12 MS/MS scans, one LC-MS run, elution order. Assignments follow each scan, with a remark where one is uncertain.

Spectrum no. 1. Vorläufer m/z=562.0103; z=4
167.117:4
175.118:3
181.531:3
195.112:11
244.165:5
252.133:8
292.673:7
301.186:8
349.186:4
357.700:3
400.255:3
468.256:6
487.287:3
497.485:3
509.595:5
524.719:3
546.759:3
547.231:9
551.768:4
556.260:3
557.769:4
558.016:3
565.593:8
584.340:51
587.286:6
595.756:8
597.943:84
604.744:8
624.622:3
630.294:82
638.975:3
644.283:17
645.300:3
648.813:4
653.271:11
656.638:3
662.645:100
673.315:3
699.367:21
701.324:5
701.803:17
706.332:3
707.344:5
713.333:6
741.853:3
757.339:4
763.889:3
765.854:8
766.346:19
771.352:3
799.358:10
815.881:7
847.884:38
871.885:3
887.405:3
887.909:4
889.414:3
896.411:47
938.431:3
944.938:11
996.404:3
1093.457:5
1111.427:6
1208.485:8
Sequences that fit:
* GPPPPPGDENREM(+57.02)DDPSVGPK, uncertain
* GPPPPPGDENRE(+57.02)MDDPSVGPK, outside chance
Peak annotations (top candidate):
167.117:4 = ?
175.118:3 = ?
181.531:3 = ?
195.112:11 = ?
244.165:5 = y2
252.133:8 = b3
292.673:7 = y6(2+)
301.186:8 = y3
349.186:4 = b4
357.700:3 = ?
400.255:3 = y4
468.256:6 = ?
487.287:3 = y5
497.485:3 = ?
509.595:5 = ?
524.719:3 = ?
546.759:3 = ?
547.231:9 = ?
551.768:4 = ?
556.260:3 = ?
557.769:4 = b11(2+)
558.016:3 = ?
565.593:8 = ?
584.340:51 = y6
587.286:6 = ?
595.756:8 = ?
597.943:84 = ?
604.744:8 = ?
624.622:3 = ?
630.294:82 = ?
638.975:3 = ?
644.283:17 = ?
645.300:3 = ?
648.813:4 = ?
653.271:11 = ?
656.638:3 = ?
662.645:100 = ?
673.315:3 = ?
699.367:21 = y7
701.324:5 = y12(2+)
701.803:17 = ?
706.332:3 = ?
707.344:5 = ?
713.333:6 = ?
741.853:3 = ?
757.339:4 = y13-NH3(2+)
763.889:3 = ?
765.854:8 = ?
766.346:19 = ?
771.352:3 = ?
799.358:10 = ?
815.881:7 = ?
847.884:38 = ?
871.885:3 = ?
887.405:3 = ?
887.909:4 = ?
889.414:3 = ?
896.411:47 = ?
938.431:3 = ?
944.938:11 = ?
996.404:3 = ?
1093.457:5 = ?
1111.427:6 = ?
1208.485:8 = ?

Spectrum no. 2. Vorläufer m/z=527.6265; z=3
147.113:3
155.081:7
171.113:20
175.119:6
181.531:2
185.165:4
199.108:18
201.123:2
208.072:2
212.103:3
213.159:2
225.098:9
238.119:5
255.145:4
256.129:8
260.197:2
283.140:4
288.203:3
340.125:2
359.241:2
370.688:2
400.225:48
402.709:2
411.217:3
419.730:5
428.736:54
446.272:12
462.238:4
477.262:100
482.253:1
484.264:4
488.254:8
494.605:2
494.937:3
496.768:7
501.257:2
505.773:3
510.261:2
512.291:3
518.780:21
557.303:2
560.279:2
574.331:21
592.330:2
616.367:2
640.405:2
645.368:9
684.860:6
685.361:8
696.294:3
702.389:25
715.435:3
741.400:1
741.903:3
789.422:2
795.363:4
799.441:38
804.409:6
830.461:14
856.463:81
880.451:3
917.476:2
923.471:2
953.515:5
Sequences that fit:
* VLK(+72.02)QVHPDTGISSK, uncertain
Peak annotations:
147.113:3 = y1
155.081:7 = ?
171.113:20 = ?
175.119:6 = ?
181.531:2 = ?
185.165:4 = a2
199.108:18 = ?
201.123:2 = ?
208.072:2 = ?
212.103:3 = ?
213.159:2 = b2
225.098:9 = ?
238.119:5 = ?
255.145:4 = ?
256.129:8 = ?
260.197:2 = ?
283.140:4 = ?
288.203:3 = ?
340.125:2 = ?
359.241:2 = ?
370.688:2 = ?
400.225:48 = ?
402.709:2 = y8(2+)
411.217:3 = ?
419.730:5 = ?
428.736:54 = ?
446.272:12 = ?
462.238:4 = y9-H2O(2+)
477.262:100 = ?
482.253:1 = ?
484.264:4 = ?
488.254:8 = ?
494.605:2 = y13(3+)
494.937:3 = y13(3+)+i
496.768:7 = ?
501.257:2 = ?
505.773:3 = ?
510.261:2 = ?
512.291:3 = ?
518.780:21 = ?
557.303:2 = ?
560.279:2 = ?
574.331:21 = ?
592.330:2 = y6
616.367:2 = ?
640.405:2 = b5
645.368:9 = ?
684.860:6 = y12(2+)
685.361:8 = y12(2+)+i
696.294:3 = ?
702.389:25 = ?
715.435:3 = ?
741.400:1 = y13(2+)
741.903:3 = ?
789.422:2 = ?
795.363:4 = ?
799.441:38 = ?
804.409:6 = y8
830.461:14 = ?
856.463:81 = ?
880.451:3 = ?
917.476:2 = ?
923.471:2 = ?
953.515:5 = ?

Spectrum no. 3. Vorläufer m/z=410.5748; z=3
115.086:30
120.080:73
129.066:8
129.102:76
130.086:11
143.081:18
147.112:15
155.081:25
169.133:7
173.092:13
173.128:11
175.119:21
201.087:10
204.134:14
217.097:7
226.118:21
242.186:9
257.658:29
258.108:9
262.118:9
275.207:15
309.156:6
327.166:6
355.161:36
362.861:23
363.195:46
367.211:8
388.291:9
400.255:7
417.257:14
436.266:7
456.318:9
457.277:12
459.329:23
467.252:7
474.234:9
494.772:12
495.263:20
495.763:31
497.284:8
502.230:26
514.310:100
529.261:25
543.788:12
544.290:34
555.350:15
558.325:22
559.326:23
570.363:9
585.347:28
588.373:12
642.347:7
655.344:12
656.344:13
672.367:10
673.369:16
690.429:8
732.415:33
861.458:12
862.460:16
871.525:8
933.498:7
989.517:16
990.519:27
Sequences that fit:
* LKGDDLQ(+0.98)AIKK, probable
Monoisotopic mass: 1228.7027 Da | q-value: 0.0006
Peak annotations:
115.086:30 = ?
120.080:73 = ?
129.066:8 = ?
129.102:76 = y1-H2O
130.086:11 = y1-NH3
143.081:18 = ?
147.112:15 = y1
155.081:25 = ?
169.133:7 = ?
173.092:13 = ?
173.128:11 = ?
175.119:21 = ?
201.087:10 = ?
204.134:14 = ?
217.097:7 = ?
226.118:21 = ?
242.186:9 = b2
257.658:29 = ?
258.108:9 = ?
262.118:9 = ?
275.207:15 = y2
309.156:6 = ?
327.166:6 = ?
355.161:36 = ?
362.861:23 = ?
363.195:46 = ?
367.211:8 = ?
388.291:9 = y3
400.255:7 = ?
417.257:14 = ?
436.266:7 = ?
456.318:9 = ?
457.277:12 = ?
459.329:23 = y4
467.252:7 = ?
474.234:9 = ?
494.772:12 = y9(2+)
495.263:20 = ?
495.763:31 = ?
497.284:8 = ?
502.230:26 = ?
514.310:100 = ?
529.261:25 = b5
543.788:12 = ?
544.290:34 = ?
555.350:15 = ?
558.325:22 = ?
559.326:23 = ?
570.363:9 = ?
585.347:28 = ?
588.373:12 = y5
642.347:7 = b6
655.344:12 = ?
656.344:13 = ?
672.367:10 = ?
673.369:16 = ?
690.429:8 = ?
732.415:33 = ?
861.458:12 = ?
862.460:16 = ?
871.525:8 = ?
933.498:7 = ?
989.517:16 = ?
990.519:27 = ?

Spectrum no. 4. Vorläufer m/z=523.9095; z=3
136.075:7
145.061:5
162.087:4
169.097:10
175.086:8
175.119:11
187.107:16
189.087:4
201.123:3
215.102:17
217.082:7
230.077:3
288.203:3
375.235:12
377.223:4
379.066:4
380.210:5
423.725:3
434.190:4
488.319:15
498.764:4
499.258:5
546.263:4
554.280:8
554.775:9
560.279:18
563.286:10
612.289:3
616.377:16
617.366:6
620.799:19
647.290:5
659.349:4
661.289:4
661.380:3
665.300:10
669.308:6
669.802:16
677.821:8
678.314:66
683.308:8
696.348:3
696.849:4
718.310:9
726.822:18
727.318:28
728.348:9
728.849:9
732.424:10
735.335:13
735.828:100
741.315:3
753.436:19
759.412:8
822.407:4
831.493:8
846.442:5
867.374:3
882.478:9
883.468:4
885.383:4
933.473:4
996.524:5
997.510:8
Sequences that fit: no confident match

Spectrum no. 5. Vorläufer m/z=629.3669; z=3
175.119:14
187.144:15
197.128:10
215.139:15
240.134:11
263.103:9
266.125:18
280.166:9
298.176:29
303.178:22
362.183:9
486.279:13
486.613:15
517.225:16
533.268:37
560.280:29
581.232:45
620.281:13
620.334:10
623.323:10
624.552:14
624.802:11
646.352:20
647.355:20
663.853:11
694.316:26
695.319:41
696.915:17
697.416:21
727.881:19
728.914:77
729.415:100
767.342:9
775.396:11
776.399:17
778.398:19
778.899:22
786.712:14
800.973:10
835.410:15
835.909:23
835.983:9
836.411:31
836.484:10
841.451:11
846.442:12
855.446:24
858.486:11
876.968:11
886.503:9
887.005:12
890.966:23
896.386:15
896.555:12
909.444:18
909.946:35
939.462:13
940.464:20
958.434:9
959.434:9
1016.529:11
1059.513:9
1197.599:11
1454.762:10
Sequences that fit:
* ITTIPM(+15.99)TSKPNVIVVQK picked at isotope +1, favoured
Peak annotations:
175.119:14 = ?
187.144:15 = a2
197.128:10 = b2-H2O
215.139:15 = b2
240.134:11 = ?
263.103:9 = ?
266.125:18 = ?
280.166:9 = ?
298.176:29 = b3-H2O
303.178:22 = ?
362.183:9 = ?
486.279:13 = ?
486.613:15 = ?
517.225:16 = ?
533.268:37 = ?
560.280:29 = ?
581.232:45 = ?
620.281:13 = ?
620.334:10 = ?
623.323:10 = ?
624.552:14 = ?
624.802:11 = ?
646.352:20 = ?
647.355:20 = ?
663.853:11 = ?
694.316:26 = ?
695.319:41 = ?
696.915:17 = y13-CH4SO(2+)
697.416:21 = y13-CH4SO(2+)+i
727.881:19 = ?
728.914:77 = y13(2+)
729.415:100 = y13(2+)+i
767.342:9 = ?
775.396:11 = ?
776.399:17 = ?
778.398:19 = ?
778.899:22 = ?
786.712:14 = ?
800.973:10 = ?
835.410:15 = ?
835.909:23 = ?
835.983:9 = y15(2+)
836.411:31 = ?
836.484:10 = y15(2+)+i
841.451:11 = ?
846.442:12 = ?
855.446:24 = ?
858.486:11 = ?
876.968:11 = ?
886.503:9 = y16(2+)
887.005:12 = y16(2+)+i
890.966:23 = ?
896.386:15 = ?
896.555:12 = y8
909.444:18 = ?
909.946:35 = ?
939.462:13 = ?
940.464:20 = ?
958.434:9 = ?
959.434:9 = ?
1016.529:11 = ?
1059.513:9 = ?
1197.599:11 = ?
1454.762:10 = ?

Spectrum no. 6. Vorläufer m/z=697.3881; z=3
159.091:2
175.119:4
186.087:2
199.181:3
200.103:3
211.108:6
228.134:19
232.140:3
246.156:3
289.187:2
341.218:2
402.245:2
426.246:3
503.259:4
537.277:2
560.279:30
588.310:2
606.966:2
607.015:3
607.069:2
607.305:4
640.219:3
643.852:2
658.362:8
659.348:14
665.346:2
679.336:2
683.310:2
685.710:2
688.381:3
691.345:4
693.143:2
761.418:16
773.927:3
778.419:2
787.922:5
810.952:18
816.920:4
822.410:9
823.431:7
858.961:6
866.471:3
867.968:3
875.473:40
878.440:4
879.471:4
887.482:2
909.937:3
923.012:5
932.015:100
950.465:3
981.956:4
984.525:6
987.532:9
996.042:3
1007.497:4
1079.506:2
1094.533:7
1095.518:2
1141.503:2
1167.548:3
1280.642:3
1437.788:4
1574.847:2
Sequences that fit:
* VQLEVGR(+28.03)PQAPLNSFHAAK, favoured
Peak annotations:
159.091:2 = ?
175.119:4 = ?
186.087:2 = ?
199.181:3 = ?
200.103:3 = int QA
211.108:6 = b2-NH3
228.134:19 = b2
232.140:3 = ?
246.156:3 = ?
289.187:2 = y3
341.218:2 = b3
402.245:2 = ?
426.246:3 = y4
503.259:4 = ?
537.277:2 = ?
560.279:30 = ?
588.310:2 = ?
606.966:2 = ?
607.015:3 = ?
607.069:2 = ?
607.305:4 = ?
640.219:3 = ?
643.852:2 = ?
658.362:8 = ?
659.348:14 = ?
665.346:2 = ?
679.336:2 = ?
683.310:2 = ?
685.710:2 = ?
688.381:3 = ?
691.345:4 = ?
693.143:2 = ?
761.418:16 = y14(2+)
773.927:3 = ?
778.419:2 = ?
787.922:5 = ?
810.952:18 = y15(2+)
816.920:4 = ?
822.410:9 = ?
823.431:7 = ?
858.961:6 = ?
866.471:3 = y16-H2O(2+)
867.968:3 = ?
875.473:40 = y16(2+)
878.440:4 = ?
879.471:4 = ?
887.482:2 = y8
909.937:3 = ?
923.012:5 = y17-H2O(2+)
932.015:100 = y17(2+)
950.465:3 = ?
981.956:4 = ?
984.525:6 = y9
987.532:9 = y18-NH3(2+)
996.042:3 = y18(2+)
1007.497:4 = ?
1079.506:2 = ?
1094.533:7 = ?
1095.518:2 = ?
1141.503:2 = ?
1167.548:3 = ?
1280.642:3 = ?
1437.788:4 = ?
1574.847:2 = ?

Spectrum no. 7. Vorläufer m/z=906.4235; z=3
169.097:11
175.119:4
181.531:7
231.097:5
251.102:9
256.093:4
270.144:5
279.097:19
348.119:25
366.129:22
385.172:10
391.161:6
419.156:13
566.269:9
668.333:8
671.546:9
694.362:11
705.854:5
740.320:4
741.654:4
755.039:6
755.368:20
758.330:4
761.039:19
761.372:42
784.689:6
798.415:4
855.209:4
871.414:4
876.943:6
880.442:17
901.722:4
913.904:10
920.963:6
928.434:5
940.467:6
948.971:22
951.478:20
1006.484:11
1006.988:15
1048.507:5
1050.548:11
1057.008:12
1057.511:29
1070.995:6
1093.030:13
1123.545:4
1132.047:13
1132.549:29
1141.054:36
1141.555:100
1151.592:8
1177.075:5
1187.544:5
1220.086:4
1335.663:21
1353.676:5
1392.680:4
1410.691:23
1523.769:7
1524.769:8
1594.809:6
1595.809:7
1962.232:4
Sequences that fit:
* YDSAPATDGSGTALGW(+15.99)TVAWKNNYR, probable
Monoisotopic mass: 2716.2518 Da | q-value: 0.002
Peak annotations:
169.097:11 = int AP
175.119:4 = y1
181.531:7 = ?
231.097:5 = ?
251.102:9 = a2
256.093:4 = ?
270.144:5 = int PAT
279.097:19 = b2
348.119:25 = b3-H2O
366.129:22 = b3
385.172:10 = int PATD
391.161:6 = ?
419.156:13 = b4-H2O
566.269:9 = y4
668.333:8 = y10-H2O(2+)
671.546:9 = ?
694.362:11 = y5
705.854:5 = y11(2+)
740.320:4 = ?
741.654:4 = ?
755.039:6 = ?
755.368:20 = ?
758.330:4 = ?
761.039:19 = ?
761.372:42 = ?
784.689:6 = ?
798.415:4 = ?
855.209:4 = ?
871.414:4 = ?
876.943:6 = y15(2+)
880.442:17 = y6
901.722:4 = ?
913.904:10 = ?
920.963:6 = ?
928.434:5 = ?
940.467:6 = ?
948.971:22 = y17(2+)
951.478:20 = y7
1006.484:11 = y18(2+)
1006.988:15 = y18(2+)+i
1048.507:5 = ?
1050.548:11 = y8
1057.008:12 = y19(2+)
1057.511:29 = y19(2+)+i
1070.995:6 = ?
1093.030:13 = ?
1123.545:4 = ?
1132.047:13 = y21-H2O(2+)
1132.549:29 = y21-NH3(2+)
1141.054:36 = y21(2+)
1141.555:100 = ?
1151.592:8 = y9
1177.075:5 = ?
1187.544:5 = ?
1220.086:4 = y23(2+)
1335.663:21 = y10-H2O
1353.676:5 = y10
1392.680:4 = y11-H2O
1410.691:23 = y11
1523.769:7 = y12
1524.769:8 = y12+i
1594.809:6 = y13
1595.809:7 = y13+i
1962.232:4 = ?

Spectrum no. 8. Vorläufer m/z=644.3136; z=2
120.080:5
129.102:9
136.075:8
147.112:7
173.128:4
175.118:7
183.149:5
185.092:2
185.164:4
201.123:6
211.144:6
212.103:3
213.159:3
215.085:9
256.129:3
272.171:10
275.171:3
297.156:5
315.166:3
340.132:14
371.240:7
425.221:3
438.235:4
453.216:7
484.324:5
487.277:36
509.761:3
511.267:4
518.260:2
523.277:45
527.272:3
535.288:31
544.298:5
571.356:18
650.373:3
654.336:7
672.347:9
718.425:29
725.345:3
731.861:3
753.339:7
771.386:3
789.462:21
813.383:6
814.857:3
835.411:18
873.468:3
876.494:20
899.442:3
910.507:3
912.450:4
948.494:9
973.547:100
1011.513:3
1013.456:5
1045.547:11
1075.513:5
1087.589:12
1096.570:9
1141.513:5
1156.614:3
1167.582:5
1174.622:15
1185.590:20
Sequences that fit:
* C(+39.99)VPLYHPYQK, favoured
Peak annotations:
120.080:5 = ?
129.102:9 = y1-H2O
136.075:8 = Y immonium
147.112:7 = y1
173.128:4 = ?
175.118:7 = ?
183.149:5 = ?
185.092:2 = ?
185.164:4 = ?
201.123:6 = ?
211.144:6 = ?
212.103:3 = ?
213.159:3 = ?
215.085:9 = a2
256.129:3 = ?
272.171:10 = ?
275.171:3 = y2
297.156:5 = ?
315.166:3 = ?
340.132:14 = b3
371.240:7 = ?
425.221:3 = a4
438.235:4 = y3
453.216:7 = b4
484.324:5 = ?
487.277:36 = ?
509.761:3 = ?
511.267:4 = int PLYH
518.260:2 = y4-NH3
523.277:45 = y8(2+)
527.272:3 = ?
535.288:31 = y4
544.298:5 = ?
571.356:18 = ?
650.373:3 = ?
654.336:7 = ?
672.347:9 = y5
718.425:29 = ?
725.345:3 = a6
731.861:3 = ?
753.339:7 = b6
771.386:3 = int PLYHPY
789.462:21 = ?
813.383:6 = ?
814.857:3 = ?
835.411:18 = y6
873.468:3 = ?
876.494:20 = ?
899.442:3 = ?
910.507:3 = ?
912.450:4 = ?
948.494:9 = y7
973.547:100 = ?
1011.513:3 = ?
1013.456:5 = b8
1045.547:11 = y8
1075.513:5 = ?
1087.589:12 = ?
1096.570:9 = ?
1141.513:5 = b9
1156.614:3 = ?
1167.582:5 = ?
1174.622:15 = ?
1185.590:20 = ?

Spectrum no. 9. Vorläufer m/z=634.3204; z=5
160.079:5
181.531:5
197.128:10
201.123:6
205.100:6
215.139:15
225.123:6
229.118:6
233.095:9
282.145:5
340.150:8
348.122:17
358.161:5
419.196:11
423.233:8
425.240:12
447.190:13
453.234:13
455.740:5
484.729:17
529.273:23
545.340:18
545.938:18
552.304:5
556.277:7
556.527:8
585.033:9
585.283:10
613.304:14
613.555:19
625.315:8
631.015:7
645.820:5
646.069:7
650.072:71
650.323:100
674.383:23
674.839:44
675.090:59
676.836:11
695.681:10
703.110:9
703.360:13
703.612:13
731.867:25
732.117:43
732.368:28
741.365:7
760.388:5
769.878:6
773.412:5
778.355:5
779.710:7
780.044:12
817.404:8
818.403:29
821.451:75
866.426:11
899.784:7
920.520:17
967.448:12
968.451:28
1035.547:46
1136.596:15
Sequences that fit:
* ELDLVFLDHSYAKPWSAHPDASSARPTR picked at isotope +1, probable
Monoisotopic mass: 3165.5632 Da | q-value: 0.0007
Peak annotations:
160.079:5 = ?
181.531:5 = ?
197.128:10 = ?
201.123:6 = ?
205.100:6 = ?
215.139:15 = a2
225.123:6 = b2-H2O
229.118:6 = ?
233.095:9 = ?
282.145:5 = ?
340.150:8 = b3-H2O
348.122:17 = ?
358.161:5 = b3
419.196:11 = ?
423.233:8 = y8(2+)
425.240:12 = ?
447.190:13 = ?
453.234:13 = b4-H2O
455.740:5 = ?
484.729:17 = ?
529.273:23 = y10(2+)
545.340:18 = ?
545.938:18 = y15(3+)
552.304:5 = b5-H2O
556.277:7 = ?
556.527:8 = ?
585.033:9 = ?
585.283:10 = ?
613.304:14 = ?
613.555:19 = ?
625.315:8 = ?
631.015:7 = ?
645.820:5 = ?
646.069:7 = ?
650.072:71 = ?
650.323:100 = ?
674.383:23 = ?
674.839:44 = ?
675.090:59 = ?
676.836:11 = y13(2+)
695.681:10 = y19(3+)
703.110:9 = ?
703.360:13 = ?
703.612:13 = ?
731.867:25 = ?
732.117:43 = ?
732.368:28 = ?
741.365:7 = y20(3+)
760.388:5 = ?
769.878:6 = y14(2+)
773.412:5 = ?
778.355:5 = ?
779.710:7 = y21(3+)
780.044:12 = y21(3+)+i
817.404:8 = y22(3+)
818.403:29 = y15(2+)
821.451:75 = ?
866.426:11 = y23(3+)
899.784:7 = ?
920.520:17 = ?
967.448:12 = ?
968.451:28 = ?
1035.547:46 = ?
1136.596:15 = ?

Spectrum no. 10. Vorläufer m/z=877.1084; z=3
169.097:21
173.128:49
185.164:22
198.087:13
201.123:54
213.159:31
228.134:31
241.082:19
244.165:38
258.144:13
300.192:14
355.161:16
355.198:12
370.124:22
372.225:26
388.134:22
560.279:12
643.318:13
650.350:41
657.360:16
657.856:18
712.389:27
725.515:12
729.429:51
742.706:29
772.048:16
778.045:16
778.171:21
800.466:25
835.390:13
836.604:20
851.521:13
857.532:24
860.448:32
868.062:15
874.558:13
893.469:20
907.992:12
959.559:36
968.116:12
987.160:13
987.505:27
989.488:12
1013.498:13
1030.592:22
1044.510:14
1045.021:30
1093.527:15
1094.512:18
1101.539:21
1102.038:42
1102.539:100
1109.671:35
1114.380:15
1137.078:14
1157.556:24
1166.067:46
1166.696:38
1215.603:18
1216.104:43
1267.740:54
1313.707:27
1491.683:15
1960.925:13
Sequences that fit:
* SLVQNNC(+57.02)LSRPN(+0.98)IFLC(+57.02)PEIEPK, favoured
* SLVQNN(+0.98)C(+57.02)LSRPNIFLC(+57.02)PEIEPK, outside chance
Peak annotations (top candidate):
169.097:21 = ?
173.128:49 = a2
185.164:22 = ?
198.087:13 = ?
201.123:54 = b2
213.159:31 = ?
228.134:31 = ?
241.082:19 = ?
244.165:38 = y2
258.144:13 = ?
300.192:14 = b3
355.161:16 = ?
355.198:12 = y3-H2O
370.124:22 = ?
372.225:26 = ?
388.134:22 = ?
560.279:12 = ?
643.318:13 = ?
650.350:41 = ?
657.360:16 = ?
657.856:18 = ?
712.389:27 = y6
725.515:12 = ?
729.429:51 = ?
742.706:29 = ?
772.048:16 = ?
778.045:16 = ?
778.171:21 = ?
800.466:25 = ?
835.390:13 = ?
836.604:20 = ?
851.521:13 = ?
857.532:24 = ?
860.448:32 = ?
868.062:15 = ?
874.558:13 = ?
893.469:20 = ?
907.992:12 = ?
959.559:36 = ?
968.116:12 = ?
987.160:13 = ?
987.505:27 = y16(2+)
989.488:12 = ?
1013.498:13 = ?
1030.592:22 = ?
1044.510:14 = y17(2+)
1045.021:30 = y17(2+)+i
1093.527:15 = ?
1094.512:18 = ?
1101.539:21 = y18(2+)
1102.038:42 = y18(2+)+i
1102.539:100 = y18(2+)+2i
1109.671:35 = ?
1114.380:15 = ?
1137.078:14 = ?
1157.556:24 = ?
1166.067:46 = ?
1166.696:38 = ?
1215.603:18 = ?
1216.104:43 = ?
1267.740:54 = ?
1313.707:27 = ?
1491.683:15 = ?
1960.925:13 = ?

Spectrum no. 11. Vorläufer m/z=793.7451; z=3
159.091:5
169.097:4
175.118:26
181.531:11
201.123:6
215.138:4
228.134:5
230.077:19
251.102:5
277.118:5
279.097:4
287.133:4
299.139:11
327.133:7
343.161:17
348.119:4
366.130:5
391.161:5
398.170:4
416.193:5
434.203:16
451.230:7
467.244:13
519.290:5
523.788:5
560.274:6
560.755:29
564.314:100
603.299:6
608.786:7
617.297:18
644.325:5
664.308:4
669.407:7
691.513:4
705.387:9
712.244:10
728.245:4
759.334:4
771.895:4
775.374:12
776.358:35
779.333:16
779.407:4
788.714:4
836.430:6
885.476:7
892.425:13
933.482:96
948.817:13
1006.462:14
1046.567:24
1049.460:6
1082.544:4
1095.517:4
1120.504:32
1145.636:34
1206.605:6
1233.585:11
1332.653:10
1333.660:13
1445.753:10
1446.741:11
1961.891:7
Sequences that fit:
* RGESSFDINNIVIPMSVAATTR picked at isotope +1, secure
Monoisotopic mass: 2377.2060 Da | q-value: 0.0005
Peak annotations:
159.091:5 = ?
169.097:4 = ?
175.118:26 = y1
181.531:11 = ?
201.123:6 = ?
215.138:4 = ?
228.134:5 = int IN
230.077:19 = ?
251.102:5 = ?
277.118:5 = ?
279.097:4 = ?
287.133:4 = ?
299.139:11 = ?
327.133:7 = ?
343.161:17 = int DIN
348.119:4 = ?
366.130:5 = ?
391.161:5 = ?
398.170:4 = ?
416.193:5 = ?
434.203:16 = ?
451.230:7 = ?
467.244:13 = y9(2+)
519.290:5 = y5
523.788:5 = y10(2+)
560.274:6 = ?
560.755:29 = b10(2+)
564.314:100 = y11-H2O(2+)
603.299:6 = ?
608.786:7 = b11-NH3(2+)
617.297:18 = b11(2+)
644.325:5 = ?
664.308:4 = b6
669.407:7 = ?
691.513:4 = ?
705.387:9 = y7
712.244:10 = ?
728.245:4 = ?
759.334:4 = ?
771.895:4 = b14(2+)
775.374:12 = ?
776.358:35 = ?
779.333:16 = b7
779.407:4 = ?
788.714:4 = ?
836.430:6 = y8
885.476:7 = ?
892.425:13 = b8
933.482:96 = y9
948.817:13 = ?
1006.462:14 = b9
1046.567:24 = y10
1049.460:6 = ?
1082.544:4 = ?
1095.517:4 = ?
1120.504:32 = b10
1145.636:34 = y11
1206.605:6 = ?
1233.585:11 = b11
1332.653:10 = b12
1333.660:13 = b12+i
1445.753:10 = b13
1446.741:11 = ?
1961.891:7 = ?

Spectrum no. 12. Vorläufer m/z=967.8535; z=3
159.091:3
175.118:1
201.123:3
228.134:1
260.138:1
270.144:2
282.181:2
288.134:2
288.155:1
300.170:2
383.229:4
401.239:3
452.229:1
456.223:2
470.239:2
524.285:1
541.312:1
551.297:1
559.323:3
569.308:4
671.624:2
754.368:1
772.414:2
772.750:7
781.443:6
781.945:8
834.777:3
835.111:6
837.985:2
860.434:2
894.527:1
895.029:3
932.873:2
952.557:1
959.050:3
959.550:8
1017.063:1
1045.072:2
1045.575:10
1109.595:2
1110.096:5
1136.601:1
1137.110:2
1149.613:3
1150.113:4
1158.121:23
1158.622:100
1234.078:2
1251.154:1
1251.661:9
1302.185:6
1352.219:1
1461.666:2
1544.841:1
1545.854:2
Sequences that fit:
* LSVTWPEGDELLPNEVR(+14.02)PAGTPIGALR, outside chance
* LSVTWPEGDELLPNE(+14.02)VRPAGTPIGALR, outside chance
Peak annotations (top candidate):
159.091:3 = W immonium
175.118:1 = y1
201.123:3 = b2
228.134:1 = ?
260.138:1 = ?
270.144:2 = int SVT-H2O
282.181:2 = b3-H2O
288.134:2 = ?
288.155:1 = int SVT
300.170:2 = ?
383.229:4 = b4-H2O
401.239:3 = b4
452.229:1 = ?
456.223:2 = ?
470.239:2 = ?
524.285:1 = ?
541.312:1 = ?
551.297:1 = ?
559.323:3 = ?
569.308:4 = b5-H2O
671.624:2 = ?
754.368:1 = ?
772.414:2 = ?
772.750:7 = ?
781.443:6 = y15(2+)
781.945:8 = y15(2+)+i
834.777:3 = ?
835.111:6 = ?
837.985:2 = y16(2+)
860.434:2 = ?
894.527:1 = y17(2+)
895.029:3 = ?
932.873:2 = ?
952.557:1 = y10
959.050:3 = y18(2+)
959.550:8 = ?
1017.063:1 = ?
1045.072:2 = y20(2+)
1045.575:10 = ?
1109.595:2 = y21(2+)
1110.096:5 = ?
1136.601:1 = ?
1137.110:2 = ?
1149.613:3 = y22-NH3(2+)
1150.113:4 = y22-NH3(2+)+i
1158.121:23 = y22(2+)
1158.622:100 = ?
1234.078:2 = ?
1251.154:1 = y23(2+)
1251.661:9 = ?
1302.185:6 = ?
1352.219:1 = ?
1461.666:2 = ?
1544.841:1 = y15-NH3
1545.854:2 = y15-NH3+i

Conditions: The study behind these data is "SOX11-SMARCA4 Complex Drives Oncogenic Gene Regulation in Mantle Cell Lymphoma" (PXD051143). The sample was sourced from Homo sapiens. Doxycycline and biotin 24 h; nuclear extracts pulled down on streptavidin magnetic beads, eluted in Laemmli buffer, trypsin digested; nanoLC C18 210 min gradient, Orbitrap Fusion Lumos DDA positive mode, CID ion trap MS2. Sample conditions: strain: JVM2; material: nuclear protein extract; genotype: BioID2-SOX11 fusion; treatment: doxycycline 0.1 ug/mL and biotin 50 uM; time: 24 h; extract: streptavidin pull-down of biotinylated proteins. Peptides were produced with trypsin as the protease. Fragmentation by HCD; spectra measured on Orbitrap Fusion Lumos.